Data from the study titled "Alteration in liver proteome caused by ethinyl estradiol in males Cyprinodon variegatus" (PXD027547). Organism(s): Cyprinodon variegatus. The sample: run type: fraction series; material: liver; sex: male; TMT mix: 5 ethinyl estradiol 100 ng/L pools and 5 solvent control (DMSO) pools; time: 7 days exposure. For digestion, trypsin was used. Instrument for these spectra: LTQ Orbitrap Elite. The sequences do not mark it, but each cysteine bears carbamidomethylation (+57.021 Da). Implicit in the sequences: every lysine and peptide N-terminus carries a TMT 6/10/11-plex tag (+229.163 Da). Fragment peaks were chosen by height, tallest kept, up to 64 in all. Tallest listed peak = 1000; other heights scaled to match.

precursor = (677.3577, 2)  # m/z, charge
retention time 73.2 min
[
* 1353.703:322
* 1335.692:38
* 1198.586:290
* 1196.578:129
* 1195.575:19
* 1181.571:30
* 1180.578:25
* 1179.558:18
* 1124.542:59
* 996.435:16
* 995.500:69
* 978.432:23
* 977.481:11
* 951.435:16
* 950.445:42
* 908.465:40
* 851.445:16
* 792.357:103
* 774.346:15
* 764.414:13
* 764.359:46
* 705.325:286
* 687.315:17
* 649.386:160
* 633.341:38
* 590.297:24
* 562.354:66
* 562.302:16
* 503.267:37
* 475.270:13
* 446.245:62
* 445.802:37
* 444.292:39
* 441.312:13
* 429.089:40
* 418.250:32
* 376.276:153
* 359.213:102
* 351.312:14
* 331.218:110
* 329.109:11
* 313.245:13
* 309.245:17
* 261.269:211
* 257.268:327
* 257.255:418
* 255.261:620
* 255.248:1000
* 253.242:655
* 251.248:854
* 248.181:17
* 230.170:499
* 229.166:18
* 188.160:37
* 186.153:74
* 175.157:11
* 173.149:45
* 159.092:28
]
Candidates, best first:
#1 ESGSDSWK, 0.99
Elemental formula: C53[13C]8H94N12[15N]2O20; Theoretical neutral mass: 1352.6978 Da; Error: +2.3 ppm; Protein match: Alpha-aminoadipic semialdehyde dehydrogenase (A0A3Q2CLA6); Position in protein: 510-517; Species: Cyprinodon variegatus; Precursor neutral mass: 1352.701 Da; Order not shown by the fragments: none
Annotation: W immonium (159.092); whole tag (230.170); a1 (331.218); b1 (359.213); y1 (376.276); a2 (418.250); b2 (446.245); a3 (475.270); b3 (503.267); a4 (562.302); y2 (562.354); b4 (590.297); y3 (649.386); b5-H2O (687.315); b5 (705.325); a6 (764.359); y4 (764.414); b6-H2O (774.346); b6 (792.357); y5 (851.445); y6 (908.465); a7 (950.445); y7-H2O (977.481); b7 (978.432); y7 (995.500); precursor (1353.703)